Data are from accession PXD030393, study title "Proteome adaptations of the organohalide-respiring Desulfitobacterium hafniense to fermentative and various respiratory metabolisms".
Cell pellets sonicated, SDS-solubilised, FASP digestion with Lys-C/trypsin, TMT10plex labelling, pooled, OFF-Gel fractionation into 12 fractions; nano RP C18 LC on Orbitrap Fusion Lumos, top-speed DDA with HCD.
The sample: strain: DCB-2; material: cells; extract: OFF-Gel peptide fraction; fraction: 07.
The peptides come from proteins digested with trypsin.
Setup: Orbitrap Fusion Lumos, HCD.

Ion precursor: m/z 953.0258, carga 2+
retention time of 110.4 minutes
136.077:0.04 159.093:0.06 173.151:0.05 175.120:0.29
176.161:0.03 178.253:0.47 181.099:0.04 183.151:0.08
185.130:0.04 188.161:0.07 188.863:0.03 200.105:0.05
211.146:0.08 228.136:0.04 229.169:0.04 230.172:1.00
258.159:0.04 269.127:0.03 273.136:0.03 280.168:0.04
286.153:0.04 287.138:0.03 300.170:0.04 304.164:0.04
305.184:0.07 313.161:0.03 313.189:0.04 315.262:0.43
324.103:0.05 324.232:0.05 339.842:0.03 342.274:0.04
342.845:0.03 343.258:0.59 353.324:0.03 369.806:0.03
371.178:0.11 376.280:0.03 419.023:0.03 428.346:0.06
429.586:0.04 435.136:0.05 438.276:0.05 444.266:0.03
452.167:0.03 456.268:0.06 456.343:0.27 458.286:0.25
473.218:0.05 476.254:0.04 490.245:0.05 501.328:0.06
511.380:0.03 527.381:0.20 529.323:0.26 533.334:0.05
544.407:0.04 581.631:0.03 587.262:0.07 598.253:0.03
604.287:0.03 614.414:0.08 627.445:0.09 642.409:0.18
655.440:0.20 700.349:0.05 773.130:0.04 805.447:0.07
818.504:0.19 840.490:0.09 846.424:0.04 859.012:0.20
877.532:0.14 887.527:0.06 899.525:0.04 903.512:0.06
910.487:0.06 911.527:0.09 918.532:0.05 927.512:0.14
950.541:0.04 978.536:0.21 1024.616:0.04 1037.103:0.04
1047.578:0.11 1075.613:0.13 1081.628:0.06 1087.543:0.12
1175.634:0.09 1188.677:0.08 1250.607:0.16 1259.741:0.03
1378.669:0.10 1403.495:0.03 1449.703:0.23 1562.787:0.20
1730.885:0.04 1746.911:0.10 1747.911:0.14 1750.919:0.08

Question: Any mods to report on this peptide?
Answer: Yes, it has a TMT 6/10/11-plex tag on the N-terminus and carbamidomethylation on C6.

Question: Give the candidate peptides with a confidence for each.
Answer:
#1 [TMT6plex]-IIAQYC[Carbamidomethyl]PLINWER, probability 0.99

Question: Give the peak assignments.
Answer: 136.077 -> imm(Y), 159.093 -> imm(W), 175.120 -> y(1), 183.151 -> internal-PL-CO, 185.130 -> internal-IA, 200.105 -> internal-AQ, 211.146 -> internal-PL, 228.136 -> internal-IN, 230.172 -> tag ion, 286.153 -> y(2)-H2O, 287.138 -> y(2)-NH3, 304.164 -> y(2), 313.189 -> internal-IAQ, 315.262 -> a(1), 324.103 -> internal-YC[Carbamidomethyl], 324.232 -> internal-PLI, 343.258 -> b(1), 371.178 -> internal-C[Carbamidomethyl]PL, 428.346 -> a(2), 438.276 -> internal-PLIN, 452.167 -> internal-QYC[Carbamidomethyl], 456.343 -> b(2), 473.218 -> y(3)-NH3, 476.254 -> internal-IAQY, 490.245 -> y(3), 527.381 -> b(3), 587.262 -> y(4)-NH3, 604.287 -> y(4), 627.445 -> a(4), 655.440 -> b(4), 700.349 -> y(5)-NH3, 818.504 -> b(5), 910.487 -> y(7)-NH3, 927.512 -> y(7), 950.541 -> a(6), 978.536 -> b(6), 1087.543 -> y(8), 1188.677 -> b(8), 1250.607 -> y(9), 1378.669 -> y(10), 1449.703 -> y(11), 1562.787 -> y(12)

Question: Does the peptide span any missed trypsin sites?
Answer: The peptide contains none.